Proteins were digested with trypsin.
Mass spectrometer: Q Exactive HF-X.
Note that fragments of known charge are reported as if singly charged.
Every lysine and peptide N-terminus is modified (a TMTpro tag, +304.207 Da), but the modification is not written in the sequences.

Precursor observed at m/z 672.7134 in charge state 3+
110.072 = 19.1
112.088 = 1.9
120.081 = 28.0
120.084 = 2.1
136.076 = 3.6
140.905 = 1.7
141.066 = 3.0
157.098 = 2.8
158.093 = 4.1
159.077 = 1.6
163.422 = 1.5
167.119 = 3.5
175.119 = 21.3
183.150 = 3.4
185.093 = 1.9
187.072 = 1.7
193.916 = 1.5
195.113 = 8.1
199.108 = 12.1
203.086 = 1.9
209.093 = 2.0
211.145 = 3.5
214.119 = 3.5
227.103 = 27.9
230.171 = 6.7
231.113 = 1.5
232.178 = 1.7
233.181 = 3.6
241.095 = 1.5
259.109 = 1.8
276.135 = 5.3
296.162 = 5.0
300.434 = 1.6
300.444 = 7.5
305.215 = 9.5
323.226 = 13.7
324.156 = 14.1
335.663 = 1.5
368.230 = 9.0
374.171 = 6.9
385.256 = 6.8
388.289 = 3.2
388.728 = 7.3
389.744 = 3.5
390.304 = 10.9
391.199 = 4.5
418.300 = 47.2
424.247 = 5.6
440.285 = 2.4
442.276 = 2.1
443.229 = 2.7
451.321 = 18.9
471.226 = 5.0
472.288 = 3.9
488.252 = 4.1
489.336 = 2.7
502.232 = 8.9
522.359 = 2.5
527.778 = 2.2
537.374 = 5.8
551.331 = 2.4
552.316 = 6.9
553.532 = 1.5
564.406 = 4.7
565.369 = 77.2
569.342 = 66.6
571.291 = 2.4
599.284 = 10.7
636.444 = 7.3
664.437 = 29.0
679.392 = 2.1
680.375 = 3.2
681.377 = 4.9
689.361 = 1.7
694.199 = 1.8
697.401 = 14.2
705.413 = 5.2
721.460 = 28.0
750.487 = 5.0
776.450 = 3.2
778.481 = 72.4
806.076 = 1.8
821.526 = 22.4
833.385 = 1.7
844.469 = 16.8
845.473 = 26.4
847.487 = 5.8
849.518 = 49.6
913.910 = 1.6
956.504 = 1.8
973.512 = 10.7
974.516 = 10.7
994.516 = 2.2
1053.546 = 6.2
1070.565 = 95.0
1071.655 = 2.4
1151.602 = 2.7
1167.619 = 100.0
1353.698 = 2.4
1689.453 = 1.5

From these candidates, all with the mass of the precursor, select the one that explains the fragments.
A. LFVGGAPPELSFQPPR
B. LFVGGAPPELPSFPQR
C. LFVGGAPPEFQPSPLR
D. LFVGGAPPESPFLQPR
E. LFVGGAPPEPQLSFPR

C; LFVGGAPPEFQPSPLR. How many b and y ions does each candidate match? 11 for A, 11 for B, 15 for C, 11 for D and 11 for E.

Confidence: 99%
Ions assigned:
mz,ion
175.119,y1
385.256,y3
472.288,y4
569.342,y5
697.401,y6
844.469,y7
973.512,y8
1070.565,y9
1167.619,y10
418.300,b1
565.369,b2
664.437,b3
721.460,b4
778.481,b5
849.518,b6
158.093,y1-NH3
368.230,y3-NH3
551.331,y5-H2O
552.316,y5-NH3
679.392,y6-H2O
680.375,y6-NH3
1053.546,y9-NH3
390.304,a1
537.374,a2
636.444,a3
750.487,a5
821.526,a6
157.098,int. VG
167.119,int. PP-CO
183.150,int. PL-CO
185.093,int. PS
195.113,int. PP
199.108,int. PE-CO
209.093,int. PE-H2O
211.145,int. PL
214.119,int. VGG
227.103,int. PE
276.135,int. FQ
324.156,int. PPE
374.171,int. PEF
471.226,int. PPEF
502.232,int. PEFQ
599.284,int. PPEFQ
112.088,immonium R-NH3
120.081,immonium F
305.215,tag ion
974.516,y8 isotope